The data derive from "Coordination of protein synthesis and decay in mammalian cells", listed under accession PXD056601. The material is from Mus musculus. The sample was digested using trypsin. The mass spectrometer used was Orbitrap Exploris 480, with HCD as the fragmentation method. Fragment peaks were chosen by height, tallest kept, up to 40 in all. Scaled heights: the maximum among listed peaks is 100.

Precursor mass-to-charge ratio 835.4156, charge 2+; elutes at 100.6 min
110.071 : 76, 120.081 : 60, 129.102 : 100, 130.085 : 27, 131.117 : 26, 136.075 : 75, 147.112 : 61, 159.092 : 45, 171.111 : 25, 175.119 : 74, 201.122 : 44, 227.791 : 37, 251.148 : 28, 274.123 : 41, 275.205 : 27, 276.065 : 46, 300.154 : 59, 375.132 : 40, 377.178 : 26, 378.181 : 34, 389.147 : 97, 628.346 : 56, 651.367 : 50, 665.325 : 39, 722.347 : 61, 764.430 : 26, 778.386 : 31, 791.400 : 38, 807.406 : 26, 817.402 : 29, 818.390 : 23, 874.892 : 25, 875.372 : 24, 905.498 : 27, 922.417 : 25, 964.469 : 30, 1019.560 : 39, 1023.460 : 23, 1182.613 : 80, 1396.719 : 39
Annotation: 147.11 = y1, 275.21 = y2, 905.50 = y8, 1019.56 = y9, 1182.61 = y10, 1396.72 = y12, 274.12 = b2, 389.15 = b3, 129.10 = y1-H2O, 130.09 = y1-NH3, 375.13 = int(C(+57.02)DV), 377.18 = int(VYN), 136.08 = Y immonium
Putative peptide: IC(+57.02)DVYNSVMDVVKK
Estimated probability: 0.99
Chemical formula: C72H120N18O23S2 | Precursor mass error: -2.9 ppm | Bonds covered: 7 of 13 | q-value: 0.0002 | Stretches of unproven order: I1-C2, S7-V12